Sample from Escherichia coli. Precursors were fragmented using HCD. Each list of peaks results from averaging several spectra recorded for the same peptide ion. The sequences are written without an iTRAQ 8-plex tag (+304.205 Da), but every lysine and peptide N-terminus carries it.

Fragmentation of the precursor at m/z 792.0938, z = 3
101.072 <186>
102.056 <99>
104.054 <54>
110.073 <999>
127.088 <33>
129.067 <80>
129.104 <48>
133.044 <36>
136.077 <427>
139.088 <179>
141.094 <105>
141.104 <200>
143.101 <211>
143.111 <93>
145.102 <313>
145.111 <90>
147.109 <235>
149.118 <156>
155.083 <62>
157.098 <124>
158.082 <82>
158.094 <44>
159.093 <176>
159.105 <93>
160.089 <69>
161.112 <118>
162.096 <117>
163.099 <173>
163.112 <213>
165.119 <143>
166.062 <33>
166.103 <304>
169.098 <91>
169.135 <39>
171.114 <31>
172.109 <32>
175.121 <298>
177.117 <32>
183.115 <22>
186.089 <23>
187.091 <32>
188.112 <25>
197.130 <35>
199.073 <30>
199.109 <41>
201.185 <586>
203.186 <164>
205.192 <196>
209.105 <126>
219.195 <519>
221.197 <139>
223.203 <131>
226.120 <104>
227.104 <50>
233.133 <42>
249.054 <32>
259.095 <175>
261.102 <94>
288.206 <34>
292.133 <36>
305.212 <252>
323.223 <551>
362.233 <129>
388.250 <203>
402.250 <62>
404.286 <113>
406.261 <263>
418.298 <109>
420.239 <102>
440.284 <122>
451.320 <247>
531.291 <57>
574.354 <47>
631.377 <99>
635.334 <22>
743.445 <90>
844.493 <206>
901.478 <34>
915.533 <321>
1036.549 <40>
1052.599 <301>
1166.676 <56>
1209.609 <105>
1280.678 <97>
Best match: TPAGFSSEQIHATLVENLR
Est. probability: 99%
Monoisotopic mass: 2373.2595 Da; Matched intensity: 30%; Organism: Escherichia coli; Order not fixed by the main ion series: P2-A3, F5-Q9, L14-V15
Annotation:
y(1)	175.121
y(2)	288.206
y(3)	402.250
y(4)	531.291
y(6)	743.445
y(7)	844.493
y(8)	915.533
y(9)	1052.599
b(1)	406.261
b(3)	574.354
b(4)	631.377
b(9)	1209.609
y(1)-NH3	158.094
int. PAG	226.120
int. GFS	292.133
Imm-Q	101.072
Imm-E	102.056
Imm-H	110.073
tag ion	305.212